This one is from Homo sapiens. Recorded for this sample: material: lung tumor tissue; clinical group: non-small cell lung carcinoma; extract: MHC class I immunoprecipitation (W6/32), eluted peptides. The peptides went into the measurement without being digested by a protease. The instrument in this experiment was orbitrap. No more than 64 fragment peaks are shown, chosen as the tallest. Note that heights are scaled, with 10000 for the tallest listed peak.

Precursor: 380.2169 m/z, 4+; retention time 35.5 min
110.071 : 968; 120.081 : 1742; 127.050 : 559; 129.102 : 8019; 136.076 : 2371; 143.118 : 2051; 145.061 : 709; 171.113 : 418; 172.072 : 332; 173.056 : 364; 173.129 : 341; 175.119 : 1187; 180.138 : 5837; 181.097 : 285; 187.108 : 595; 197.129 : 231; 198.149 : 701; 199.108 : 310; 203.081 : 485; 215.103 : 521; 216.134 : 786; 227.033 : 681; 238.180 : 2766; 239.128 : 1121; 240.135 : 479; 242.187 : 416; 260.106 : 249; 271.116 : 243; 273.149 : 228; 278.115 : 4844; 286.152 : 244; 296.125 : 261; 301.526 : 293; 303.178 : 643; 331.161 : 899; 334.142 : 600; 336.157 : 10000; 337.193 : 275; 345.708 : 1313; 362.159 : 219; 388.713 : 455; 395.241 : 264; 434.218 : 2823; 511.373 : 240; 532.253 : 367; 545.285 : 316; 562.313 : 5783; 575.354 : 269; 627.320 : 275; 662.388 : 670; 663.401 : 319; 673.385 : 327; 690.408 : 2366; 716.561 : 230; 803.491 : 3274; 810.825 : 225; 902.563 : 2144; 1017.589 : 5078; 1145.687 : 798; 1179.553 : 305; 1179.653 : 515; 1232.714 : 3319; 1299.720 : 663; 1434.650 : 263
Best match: DGISKDVLKKMQR - very strong
Modifications: none
Elemental formula: C64H116N20O20S
Calculated monoisotopic mass: 1516.8395 Da
Matched intensity: 38%
Cleavages seen: 11 of 12
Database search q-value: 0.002
From protein: Probable ATP-dependent RNA helicase DHX40 (DHX40, Q8IX18)
Protein positions: 734-746
Peak assignments:
a2	145.061
b2	173.056
y1	175.119
y4-NH3++	273.149
y2-NH3	286.152
y7+++	301.526
y2	303.178
int(SKD)	331.161
y5-NH3++	337.193
y5++	345.708
y3	434.218
y4-NH3	545.285
y4	562.313
y5-NH3	673.385
y5	690.408
y6	803.491
y7	902.563
y8	1017.589
y9	1145.687
y10	1232.714